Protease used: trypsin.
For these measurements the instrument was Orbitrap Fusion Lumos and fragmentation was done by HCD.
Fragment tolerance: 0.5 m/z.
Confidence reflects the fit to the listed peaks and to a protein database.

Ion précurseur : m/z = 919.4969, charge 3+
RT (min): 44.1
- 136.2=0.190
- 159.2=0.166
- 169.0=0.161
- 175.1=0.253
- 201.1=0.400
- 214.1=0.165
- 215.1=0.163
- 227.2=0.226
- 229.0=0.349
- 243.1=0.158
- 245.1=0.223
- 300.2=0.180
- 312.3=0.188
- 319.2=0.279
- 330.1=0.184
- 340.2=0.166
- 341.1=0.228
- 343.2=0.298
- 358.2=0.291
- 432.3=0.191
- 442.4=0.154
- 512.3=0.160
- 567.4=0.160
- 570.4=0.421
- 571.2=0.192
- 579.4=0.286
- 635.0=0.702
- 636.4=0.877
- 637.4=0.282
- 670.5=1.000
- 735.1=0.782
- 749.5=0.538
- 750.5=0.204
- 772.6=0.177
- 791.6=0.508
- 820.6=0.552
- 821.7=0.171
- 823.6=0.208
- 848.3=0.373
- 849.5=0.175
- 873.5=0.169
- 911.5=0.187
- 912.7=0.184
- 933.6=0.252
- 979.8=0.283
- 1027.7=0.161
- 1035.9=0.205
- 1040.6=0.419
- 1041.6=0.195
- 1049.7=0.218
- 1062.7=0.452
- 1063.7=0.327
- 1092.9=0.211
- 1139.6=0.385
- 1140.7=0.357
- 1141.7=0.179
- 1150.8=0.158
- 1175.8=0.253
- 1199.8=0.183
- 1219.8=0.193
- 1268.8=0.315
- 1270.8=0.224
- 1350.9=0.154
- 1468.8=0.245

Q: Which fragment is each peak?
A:
175.1  y1
319.2  y3
432.3  y4
579.4  y5
636.4  y6
749.5  y7
820.6  y8
933.6  y9
1062.7  y10
1175.8  y11
567.4  b6
911.5  b9
1040.6  b10
1139.6  b11
570.4  b11²⁺
1268.8  b12
635.0  b12²⁺
670.5  b13²⁺
1468.8  b14
735.1  b14²⁺
791.6  b15²⁺
848.3  b16²⁺
1219.8  b23²⁺
1270.8  y12-H2O
637.4  y6 iso1
750.5  y7 iso1
821.7  y8 iso1
1041.6  b10 iso1
1063.7  y10 iso1

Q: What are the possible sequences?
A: VPGTVLSQEEVEAELIELALGFLGSR
Confidence in the match: very likely, 95%

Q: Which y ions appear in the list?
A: y1, y3, y4, y5, y6, y7, y8, y9, y10 and y11.